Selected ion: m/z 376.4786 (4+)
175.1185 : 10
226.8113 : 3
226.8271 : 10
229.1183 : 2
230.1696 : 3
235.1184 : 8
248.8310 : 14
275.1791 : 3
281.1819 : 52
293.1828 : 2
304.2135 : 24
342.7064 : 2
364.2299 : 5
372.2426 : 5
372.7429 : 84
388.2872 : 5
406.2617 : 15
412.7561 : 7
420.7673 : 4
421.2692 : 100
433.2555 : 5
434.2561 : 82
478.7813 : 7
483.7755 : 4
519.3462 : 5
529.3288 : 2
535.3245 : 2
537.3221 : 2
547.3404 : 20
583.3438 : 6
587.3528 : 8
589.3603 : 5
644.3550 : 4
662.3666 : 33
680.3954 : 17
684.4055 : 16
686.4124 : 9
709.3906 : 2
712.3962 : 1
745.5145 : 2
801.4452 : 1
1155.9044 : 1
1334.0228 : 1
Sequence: (+304.21)-ELDPHK(+304.21)R [almost certain, 99%]
Modified residues: a TMTpro tag on the N-terminus and a TMTpro tag on K6 | Molecular formula: C54[13C]14H113N15[15N]4O18 | Theoretical neutral mass: 1501.8862 Da | Protein: Large ribosomal subunit assembly factor BipA (typA, Q6MRF0) | Protein positions: 592-598 | Order not shown by the fragments: none
Assigned peaks: 421.2692: y4²⁺; 372.7429: y3²⁺; 434.2561: b1; 281.1819: y4³⁺; 662.3666: b3; 304.2135: y2²⁺; 547.3404: b2; 406.2617: a1; 248.8310: y3³⁺; 175.1185: y1; 235.1184: int(PH); 478.7813: y5²⁺; 412.7561: y4-NH3²⁺; 519.3462: a2; 364.2299: y3-NH3²⁺; 644.3550: b3-H2O; 229.1183: int(LD); 535.3245: y6²⁺; 529.3288: b2-H2O

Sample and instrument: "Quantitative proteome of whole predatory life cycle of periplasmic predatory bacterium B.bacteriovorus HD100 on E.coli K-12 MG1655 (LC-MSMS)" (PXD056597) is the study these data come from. The sample was prepared from Bdellovibrio bacteriovorus HD100. The proteins had been digested by trypsin. Mass spectrometer: Orbitrap Fusion Lumos.